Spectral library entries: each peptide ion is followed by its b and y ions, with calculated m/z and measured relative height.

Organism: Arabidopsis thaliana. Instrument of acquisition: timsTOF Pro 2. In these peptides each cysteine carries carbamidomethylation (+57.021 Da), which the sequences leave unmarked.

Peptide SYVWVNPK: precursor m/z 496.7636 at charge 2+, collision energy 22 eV
<peaks>
251.1026 <72> b2
358.2085 <67> y3
457.2769 <100> y4
643.3562 <68> y5
742.4246 <72> y6
</peaks>

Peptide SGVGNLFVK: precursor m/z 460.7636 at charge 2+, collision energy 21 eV
<peaks>
393.2496 <59> y3
528.2776 <5> b6
620.3766 <37> y5
677.3981 <100> y6
774.4145 <25> b8
776.4665 <37> y7
833.4880 <71> y8
</peaks>

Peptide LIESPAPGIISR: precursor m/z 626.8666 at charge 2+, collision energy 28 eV
<peaks>
356.2180 <29> b3
375.2350 <67> y3
443.2500 <32> b4
545.3406 <36> y5
611.3399 <30> b6
642.3933 <68> y6
713.4304 <100> y7
810.4832 <71> y8
878.4982 <50> b9
897.5153 <58> y9
1026.5579 <53> y10
1139.6418 <22> y11
</peaks>

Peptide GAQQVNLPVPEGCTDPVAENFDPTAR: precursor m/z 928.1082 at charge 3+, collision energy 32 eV
<peaks>
257.1244 <28> b3
484.2514 <40> b5
559.2834 <55> y5
598.2944 <61> b6
706.3519 <38> y6
711.3784 <30> b7
808.4312 <38> b8
820.3948 <47> y7
907.4996 <35> b9
938.4125 <100> y17²⁺
949.4374 <13> y8
1020.4745 <50> y9
1036.4731 <12> y19²⁺
1093.0151 <44> y20²⁺
1119.5430 <22> y10
1150.0366 <40> y21²⁺
1216.5957 <44> y11
</peaks>

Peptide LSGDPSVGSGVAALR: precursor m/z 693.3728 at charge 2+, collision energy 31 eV
<peaks>
258.1448 <75> b3
359.2401 <79> y3
373.1718 <80> b4
470.2245 <63> b5
529.3456 <33> y5
557.2566 <35> b6
586.3671 <100> y6
656.3250 <79> b7
673.3992 <42> y7
713.3464 <14> b8
730.4206 <89> y8
829.4890 <52> y9
916.5211 <56> y10
1013.5738 <71> y11
1027.5055 <75> b12
1098.5426 <19> b13
1128.6007 <37> y12
1185.6222 <27> y13
1211.6266 <56> b14
</peaks>

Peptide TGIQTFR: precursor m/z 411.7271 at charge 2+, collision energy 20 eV
<peaks>
322.1874 <100> y2
423.2350 <45> y3
551.2936 <47> y4
664.3777 <37> y5
721.3992 <40> y6
</peaks>

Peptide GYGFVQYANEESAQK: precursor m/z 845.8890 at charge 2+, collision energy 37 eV
<peaks>
278.1135 <90> b3
425.1819 <76> b4
433.2405 <62> y4
524.2504 <65> b5
562.2831 <80> y5
652.3090 <51> b6
691.3257 <17> y6
805.3687 <42> y7
815.3723 <40> b7
876.4058 <100> y8
886.4094 <60> b8
1039.4691 <70> y9
1167.5277 <25> y10
1266.5961 <70> y11
</peaks>

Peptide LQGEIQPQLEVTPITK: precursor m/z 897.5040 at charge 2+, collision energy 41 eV
<peaks>
299.1714 <36> b3
428.2140 <65> b4
541.2980 <92> b5
559.3450 <68> y5
658.4134 <64> y6
669.3566 <100> b6
894.4680 <75> b8
900.5400 <83> y8
1125.6514 <43> y10
1253.7100 <51> y11
</peaks>

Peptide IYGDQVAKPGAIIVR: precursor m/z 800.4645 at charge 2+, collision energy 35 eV
<peaks>
449.2031 <64> b4
577.2617 <21> b5
725.4669 <38> y7
747.3672 <53> b7
853.5618 <100> y8
924.5989 <55> y9
1151.7260 <21> y11
</peaks>

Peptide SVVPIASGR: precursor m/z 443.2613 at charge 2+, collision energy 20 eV
<peaks>
286.1761 <25> b3
390.2096 <44> y4
503.2936 <30> y5
600.3464 <100> y6
699.4148 <19> y7
</peaks>

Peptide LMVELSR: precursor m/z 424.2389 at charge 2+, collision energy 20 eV
<peaks>
245.1318 <31> b2
262.1510 <2> y2
375.2350 <26> y3
504.2776 <39> y4
603.3461 <100> y5
734.3865 <27> y6
</peaks>

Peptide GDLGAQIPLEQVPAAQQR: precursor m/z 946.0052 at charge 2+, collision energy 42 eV
<peaks>
286.1397 <100> b3
303.1775 <80> y2
542.2569 <91> b6
655.3409 <68> b7
670.3631 <94> y6
769.4315 <98> y7
865.4778 <52> b9
897.4901 <28> y8
1122.5790 <8> b11
1221.6473 <64> b12
1236.6696 <44> y11
1349.7535 <72> y12
</peaks>

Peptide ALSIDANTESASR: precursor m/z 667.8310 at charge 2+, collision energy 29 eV
<peaks>
272.1605 <86> b3
420.2201 <46> y4
500.2715 <70> b5
549.2627 <100> y5
650.3104 <60> y6
764.3533 <89> y7
835.3904 <76> y8
950.4174 <74> y9
1063.5015 <57> y10
1150.5334 <37> y11
</peaks>

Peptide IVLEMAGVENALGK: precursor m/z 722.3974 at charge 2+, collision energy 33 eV
<peaks>
213.1598 <90> b2
326.2438 <58> b3
388.2554 <33> y4
455.2864 <35> b4
502.2984 <47> y5
586.3269 <41> b5
631.3409 <19> y6
657.3640 <46> b6
714.3855 <100> b7
730.4094 <37> y7
787.4308 <95> y8
813.4539 <53> b8
858.4680 <43> y9
989.5084 <52> y10
1118.5510 <33> y11
1231.6351 <54> y12
1330.7035 <64> y13
</peaks>